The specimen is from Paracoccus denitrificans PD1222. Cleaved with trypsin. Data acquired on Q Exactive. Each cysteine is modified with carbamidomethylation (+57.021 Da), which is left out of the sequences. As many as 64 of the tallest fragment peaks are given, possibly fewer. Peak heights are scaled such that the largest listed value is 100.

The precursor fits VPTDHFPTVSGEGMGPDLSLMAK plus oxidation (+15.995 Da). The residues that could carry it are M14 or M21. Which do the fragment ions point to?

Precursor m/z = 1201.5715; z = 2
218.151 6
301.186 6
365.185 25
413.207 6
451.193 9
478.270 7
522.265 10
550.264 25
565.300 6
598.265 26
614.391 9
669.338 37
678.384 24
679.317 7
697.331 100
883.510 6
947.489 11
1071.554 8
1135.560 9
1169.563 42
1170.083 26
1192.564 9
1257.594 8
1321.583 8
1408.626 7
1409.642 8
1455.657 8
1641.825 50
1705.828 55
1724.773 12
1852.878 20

The site turns out to be M21: VPTDHFPTVSGEGMGPDLSLM[Oxidation]AK. The ions y3 at 365.185, y6 at 678.384 and b17 at 1724.773 fit M21 and not M14.

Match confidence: 99%
Peaks accounted for:
218.15,y2
301.19,y3-64
365.19,y3
413.21,b4
451.19,int(PTDH)
478.27,y4
522.27,a5
550.26,b5
565.30,y5
598.27,int(PTDHF)
614.39,y6-64
669.34,a6
678.38,y6
679.32,b6-18
697.33,b6
947.49,y9
1071.55,y11-64
1135.56,y11
1192.56,p-18(2+)
1408.63,y14
1409.64,y14 isotope
1455.66,b14
1641.83,y17-64
1705.83,y17
1724.77,b17
1852.88,y18